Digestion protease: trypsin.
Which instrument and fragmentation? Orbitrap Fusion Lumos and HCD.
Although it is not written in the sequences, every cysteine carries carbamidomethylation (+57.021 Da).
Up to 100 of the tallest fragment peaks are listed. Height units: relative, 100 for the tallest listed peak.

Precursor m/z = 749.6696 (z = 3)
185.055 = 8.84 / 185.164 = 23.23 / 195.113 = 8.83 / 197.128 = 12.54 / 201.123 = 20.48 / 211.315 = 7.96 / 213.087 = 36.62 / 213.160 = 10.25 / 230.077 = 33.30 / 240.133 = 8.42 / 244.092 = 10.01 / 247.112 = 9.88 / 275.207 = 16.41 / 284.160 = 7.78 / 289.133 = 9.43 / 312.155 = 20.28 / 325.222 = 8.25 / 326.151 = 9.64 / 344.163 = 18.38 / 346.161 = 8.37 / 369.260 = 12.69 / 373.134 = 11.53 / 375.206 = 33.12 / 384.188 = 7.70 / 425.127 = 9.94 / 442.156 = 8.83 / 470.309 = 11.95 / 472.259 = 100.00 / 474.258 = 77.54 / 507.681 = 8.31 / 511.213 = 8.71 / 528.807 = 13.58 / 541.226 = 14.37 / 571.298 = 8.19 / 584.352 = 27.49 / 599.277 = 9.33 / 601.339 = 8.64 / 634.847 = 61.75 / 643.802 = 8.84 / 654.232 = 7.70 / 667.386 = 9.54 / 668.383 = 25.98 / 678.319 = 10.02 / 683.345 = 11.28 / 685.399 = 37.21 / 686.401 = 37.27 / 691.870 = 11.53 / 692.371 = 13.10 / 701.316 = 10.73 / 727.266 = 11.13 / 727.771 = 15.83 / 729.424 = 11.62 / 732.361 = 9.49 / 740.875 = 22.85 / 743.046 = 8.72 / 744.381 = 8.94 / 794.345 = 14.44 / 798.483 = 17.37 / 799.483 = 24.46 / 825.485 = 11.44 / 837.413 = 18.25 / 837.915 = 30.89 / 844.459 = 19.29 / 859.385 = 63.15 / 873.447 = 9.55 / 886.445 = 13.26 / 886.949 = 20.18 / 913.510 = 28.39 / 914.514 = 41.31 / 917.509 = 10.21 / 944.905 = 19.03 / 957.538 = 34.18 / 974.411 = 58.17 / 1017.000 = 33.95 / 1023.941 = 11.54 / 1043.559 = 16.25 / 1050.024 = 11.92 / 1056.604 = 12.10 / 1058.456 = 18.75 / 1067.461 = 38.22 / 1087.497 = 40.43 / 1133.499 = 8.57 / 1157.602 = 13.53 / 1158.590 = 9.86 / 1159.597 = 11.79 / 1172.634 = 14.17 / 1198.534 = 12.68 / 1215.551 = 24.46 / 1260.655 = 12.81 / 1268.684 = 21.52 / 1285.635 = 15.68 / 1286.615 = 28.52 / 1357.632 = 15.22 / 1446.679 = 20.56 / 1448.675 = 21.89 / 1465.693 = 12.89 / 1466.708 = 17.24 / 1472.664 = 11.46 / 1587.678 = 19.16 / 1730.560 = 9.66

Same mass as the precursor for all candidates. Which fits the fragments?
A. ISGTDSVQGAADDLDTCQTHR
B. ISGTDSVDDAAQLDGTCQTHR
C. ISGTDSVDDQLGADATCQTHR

Candidate B, ISGTDSVDDAAQLDGTCQTHR. b and y ions matched to peaks: 7 for A, 14 for B and 9 for C.

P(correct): 99%
Assigned peaks:
mz,ion
201.123,b(2)
240.133,b(3)-H2O
373.134,internal DDAA
599.277,y(10)-H2O 2+
643.802,y(11) 2+
701.316,y(5)
794.345,y(14) 2+
859.385,y(7)
944.905,y(17) 2+
974.411,y(8)
1023.941,y(19) 2+
1058.456,y(20)-H2O 2+
1067.461,y(20) 2+
1087.497,y(9)
1198.534,y(10)-NH3
1215.551,y(10)
1357.632,y(12)
1472.664,y(13)
1587.678,y(14)